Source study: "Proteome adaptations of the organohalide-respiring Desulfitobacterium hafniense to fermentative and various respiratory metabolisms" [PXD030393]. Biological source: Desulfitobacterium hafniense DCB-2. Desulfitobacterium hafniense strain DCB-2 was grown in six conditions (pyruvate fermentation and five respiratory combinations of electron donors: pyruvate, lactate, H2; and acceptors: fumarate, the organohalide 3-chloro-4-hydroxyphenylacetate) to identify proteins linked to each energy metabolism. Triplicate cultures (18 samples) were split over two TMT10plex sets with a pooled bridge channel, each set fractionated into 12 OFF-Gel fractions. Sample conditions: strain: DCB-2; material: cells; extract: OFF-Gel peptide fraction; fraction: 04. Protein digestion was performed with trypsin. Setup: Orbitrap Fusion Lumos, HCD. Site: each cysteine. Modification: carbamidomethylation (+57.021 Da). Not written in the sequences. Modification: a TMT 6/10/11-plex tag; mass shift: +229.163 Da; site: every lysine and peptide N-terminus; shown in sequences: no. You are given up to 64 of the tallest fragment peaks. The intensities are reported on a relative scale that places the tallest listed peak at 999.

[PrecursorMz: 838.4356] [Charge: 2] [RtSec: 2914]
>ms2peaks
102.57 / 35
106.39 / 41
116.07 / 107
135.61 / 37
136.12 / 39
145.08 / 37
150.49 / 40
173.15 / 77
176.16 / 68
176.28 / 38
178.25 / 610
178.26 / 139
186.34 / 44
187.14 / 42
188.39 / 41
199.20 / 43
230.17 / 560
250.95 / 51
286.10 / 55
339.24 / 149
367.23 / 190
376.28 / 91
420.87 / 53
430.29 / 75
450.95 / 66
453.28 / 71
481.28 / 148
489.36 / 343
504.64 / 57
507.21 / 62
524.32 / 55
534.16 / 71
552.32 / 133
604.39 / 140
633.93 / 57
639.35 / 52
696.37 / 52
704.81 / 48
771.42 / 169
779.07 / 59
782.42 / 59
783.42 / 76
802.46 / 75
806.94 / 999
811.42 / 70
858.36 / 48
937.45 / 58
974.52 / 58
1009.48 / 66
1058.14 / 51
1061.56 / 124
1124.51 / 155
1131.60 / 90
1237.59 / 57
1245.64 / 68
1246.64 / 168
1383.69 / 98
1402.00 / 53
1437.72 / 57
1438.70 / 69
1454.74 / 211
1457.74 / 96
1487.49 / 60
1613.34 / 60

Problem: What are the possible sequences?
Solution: HNASGNM(ox)DDLK
Est. probability: 99%

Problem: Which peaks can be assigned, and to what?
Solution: 230.17 (intact tag), 339.24 (a1), 367.23 (b1), 376.28 (y1), 453.28 (a2), 481.28 (b2), 489.36 (y2), 524.32 (a3), 552.32 (b3), 604.39 (y3), 639.35 (b4), 696.37 (b5), 802.46 (y5-CH4SO), 1131.60 (y9-CH4SO), 1245.64 (y10-CH4SO)

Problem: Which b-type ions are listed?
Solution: b1, b2, b3, b4 and b5.

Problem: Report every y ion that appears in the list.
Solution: y1, y2 and y3.

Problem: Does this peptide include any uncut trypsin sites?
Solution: It has none.

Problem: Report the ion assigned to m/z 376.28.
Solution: m/z 376.28: y1, the last residue (K), charge 1+.